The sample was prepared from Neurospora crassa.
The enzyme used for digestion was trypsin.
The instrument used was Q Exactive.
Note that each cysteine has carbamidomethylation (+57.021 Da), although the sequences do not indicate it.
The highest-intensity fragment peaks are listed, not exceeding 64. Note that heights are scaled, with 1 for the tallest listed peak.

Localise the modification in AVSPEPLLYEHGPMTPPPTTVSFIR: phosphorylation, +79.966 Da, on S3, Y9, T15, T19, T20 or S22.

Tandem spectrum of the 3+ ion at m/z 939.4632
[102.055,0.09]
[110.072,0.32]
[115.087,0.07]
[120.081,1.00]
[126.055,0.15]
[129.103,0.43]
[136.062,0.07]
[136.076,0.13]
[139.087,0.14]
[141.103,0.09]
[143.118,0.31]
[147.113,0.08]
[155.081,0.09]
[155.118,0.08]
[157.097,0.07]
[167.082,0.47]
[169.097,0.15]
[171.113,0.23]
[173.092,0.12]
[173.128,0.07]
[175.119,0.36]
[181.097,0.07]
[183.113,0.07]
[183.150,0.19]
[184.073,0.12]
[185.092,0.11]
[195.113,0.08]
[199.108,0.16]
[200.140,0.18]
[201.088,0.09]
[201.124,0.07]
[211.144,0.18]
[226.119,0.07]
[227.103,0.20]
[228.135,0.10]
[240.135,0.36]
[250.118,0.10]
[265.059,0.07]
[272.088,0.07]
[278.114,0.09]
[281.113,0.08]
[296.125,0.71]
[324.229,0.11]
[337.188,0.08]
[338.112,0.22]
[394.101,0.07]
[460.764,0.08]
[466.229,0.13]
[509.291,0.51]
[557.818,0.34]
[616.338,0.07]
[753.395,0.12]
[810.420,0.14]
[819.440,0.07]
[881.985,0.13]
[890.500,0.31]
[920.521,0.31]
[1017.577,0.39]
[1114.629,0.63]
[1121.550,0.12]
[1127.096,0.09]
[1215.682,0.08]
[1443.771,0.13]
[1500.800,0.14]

The modification is placed on S3, which gives AVS(ph)PEPLLYEHGPMTPPPTTVSFIR. ion(s): b3 at 338.112 and y20^2 at 1127.096 | fits: S3 | does not fit: Y9. The assignment to S3 agrees with b3 at 338.112, y13 at 1443.771 and y14 at 1500.800, while the assignment to T15 does not. Looking at y9^2 at 509.291, y9 at 1017.577 and y10 at 1114.629, the match is with S3, not with T19.

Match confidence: confident
Peaks accounted for:
120.081 → imm F
1114.629 → y10
509.291 → y9^2
1017.577 → y9
175.119 → y1
240.135 → b3-H3PO4
557.818 → y10^2
110.072 → imm H
920.521 → y8
143.118 → a2
171.113 → b2
338.112 → b3
227.103 → internal PE
183.150 → internal PL-CO
211.144 → internal PL
199.108 → internal TP
1500.800 → y14
810.420 → y15-H2O^2
466.229 → b5-H3PO4
136.076 → imm Y
1443.771 → y13
753.395 → internal PLLYEH
324.229 → internal PLL
102.055 → imm E
1127.096 → y20^2
155.081 → internal GP
195.113 → internal PP
460.764 → y8^2
337.188 → b4-H3PO4
1215.682 → y11
394.101 → internal S(ph)PE
201.124 → internal TV
183.113 → internal TV-H2O
819.440 → y15^2
173.128 → internal TV-CO
265.059 → internal S(ph)P
616.338 → internal PLLYE
181.097 → internal TP-H2O